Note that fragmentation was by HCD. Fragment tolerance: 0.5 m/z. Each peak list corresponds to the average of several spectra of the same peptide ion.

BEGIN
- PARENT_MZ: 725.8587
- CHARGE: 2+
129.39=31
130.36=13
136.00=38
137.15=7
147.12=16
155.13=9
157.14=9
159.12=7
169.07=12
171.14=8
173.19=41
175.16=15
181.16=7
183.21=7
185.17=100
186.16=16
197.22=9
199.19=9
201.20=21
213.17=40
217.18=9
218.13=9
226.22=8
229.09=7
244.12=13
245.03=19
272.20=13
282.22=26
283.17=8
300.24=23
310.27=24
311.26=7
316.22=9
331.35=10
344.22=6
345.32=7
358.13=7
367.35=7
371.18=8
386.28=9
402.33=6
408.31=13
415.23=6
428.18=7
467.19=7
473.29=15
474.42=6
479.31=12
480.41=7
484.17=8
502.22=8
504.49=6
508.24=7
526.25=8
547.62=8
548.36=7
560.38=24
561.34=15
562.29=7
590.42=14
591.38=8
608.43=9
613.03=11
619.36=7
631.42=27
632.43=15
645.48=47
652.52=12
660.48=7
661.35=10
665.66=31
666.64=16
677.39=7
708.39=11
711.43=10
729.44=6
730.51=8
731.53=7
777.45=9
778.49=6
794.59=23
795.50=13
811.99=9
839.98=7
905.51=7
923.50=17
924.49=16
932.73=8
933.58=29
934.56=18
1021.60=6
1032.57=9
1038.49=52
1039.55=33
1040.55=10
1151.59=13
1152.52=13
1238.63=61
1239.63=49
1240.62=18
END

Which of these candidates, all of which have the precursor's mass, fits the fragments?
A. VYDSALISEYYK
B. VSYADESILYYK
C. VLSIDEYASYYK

Choice C (VLSIDEYASYYK). Matched ions (b and y): 3 for A, 5 for B and 13 for C.

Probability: 99%
Identified fragments: a2 = 185.17, y10 = 1238.63, y8 = 1038.49, y10 iso1 = 1239.63, b2 = 213.17, imm(Y) = 136.00, y8 iso1 = 1039.55, y5 = 631.42, b3-H2O = 282.22, y4 = 560.38, y2 = 310.27, y6 = 794.59, b3 = 300.24, y7 = 923.50, y1 = 147.12, y3 = 473.29, y5 iso1 = 632.43, y9 = 1151.59, a3 = 272.20, y6 iso1 = 795.50, y6-NH3 = 777.45, y7-H2O = 905.51, y3 iso1 = 474.42